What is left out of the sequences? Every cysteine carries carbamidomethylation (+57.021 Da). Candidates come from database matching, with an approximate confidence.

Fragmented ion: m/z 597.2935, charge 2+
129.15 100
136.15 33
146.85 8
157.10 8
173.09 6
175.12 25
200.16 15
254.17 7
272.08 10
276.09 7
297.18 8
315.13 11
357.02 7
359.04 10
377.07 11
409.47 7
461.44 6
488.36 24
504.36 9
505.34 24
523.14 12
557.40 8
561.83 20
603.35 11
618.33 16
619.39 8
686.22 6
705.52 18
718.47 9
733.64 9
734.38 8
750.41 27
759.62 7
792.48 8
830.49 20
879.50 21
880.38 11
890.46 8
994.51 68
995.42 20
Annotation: y1 +R = 175.12; y4 +AIE = 488.36; y5 +D = 603.35; y6 +F = 750.41; y7 +E = 879.50; y8 +D = 994.51; y9++ +K = 561.83; b2 +AK = 200.16; b3 +D = 315.13; b8 = 890.46; y1-H2O = 157.10; b3-H2O = 297.18; y7 isotope = 880.38; y8 isotope = 995.42
Candidate sequences:
  AKDEFDAIER	almost certain, 99%
Chemical formula: C51H80N14O19 | Precursor error: +0.0 ppm | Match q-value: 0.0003 | Protein's organism: Mycolicibacterium smegmatis | Neutral mass: 1192.572 Da

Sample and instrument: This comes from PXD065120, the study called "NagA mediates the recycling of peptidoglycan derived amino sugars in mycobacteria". The biological material was derived from Mycolicibacterium smegmatis. Whole-cell proteomics of Mycobacterium smegmatis wild type and a nagA deletion mutant grown in 7H9 medium to mid-exponential phase. The study asks how loss of the GlcNAc-6-P deacetylase NagA changes cell wall related protein abundance. Sample details: material: whole cells; medium: Middlebrook 7H9; time: mid-exponential phase (OD600 0.8); genotype: nagA deletion mutant. The digesting enzyme was trypsin. Source instrument: Orbitrap Fusion. Fragment tolerance: 0.5 m/z.